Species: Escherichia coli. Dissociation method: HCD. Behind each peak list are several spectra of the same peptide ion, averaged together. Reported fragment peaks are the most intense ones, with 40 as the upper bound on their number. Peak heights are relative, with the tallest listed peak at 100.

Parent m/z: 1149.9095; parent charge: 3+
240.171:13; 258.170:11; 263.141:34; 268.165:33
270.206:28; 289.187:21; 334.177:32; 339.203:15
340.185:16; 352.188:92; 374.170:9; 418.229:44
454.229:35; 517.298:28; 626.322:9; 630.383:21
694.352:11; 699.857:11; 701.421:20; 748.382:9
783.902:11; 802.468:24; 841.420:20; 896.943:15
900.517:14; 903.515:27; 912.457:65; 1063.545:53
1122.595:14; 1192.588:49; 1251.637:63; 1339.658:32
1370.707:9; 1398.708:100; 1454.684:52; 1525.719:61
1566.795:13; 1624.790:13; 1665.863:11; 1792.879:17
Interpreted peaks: 1398.708 b13; 912.457 b9; 1251.637 b12; 454.229 PAVAD internal; 268.165 PAV internal; 841.420 b8; 340.185 PLE internal; 339.203 PAVA internal; 1122.595 b11; 1566.795 b15; 1665.863 b16; 783.902 b15 2+; 699.857 b13 2+; 694.352 b7; 748.382 b14 2+; 1370.707 a13; 626.322 b12 2+; 374.170 EFP internal
Likeliest peptide: LDGASLHFAPLEFPAVADFEC[+57.0215]TTALVEAAKSIG
Probability correct: 90%
Elemental formula: C156H239N37O49S
Monoisotopic mass: 3446.7068 Da
Intensity explained: 39%
From protein: Uridine phosphorylase (udp, P12758)
Position in protein: 116-148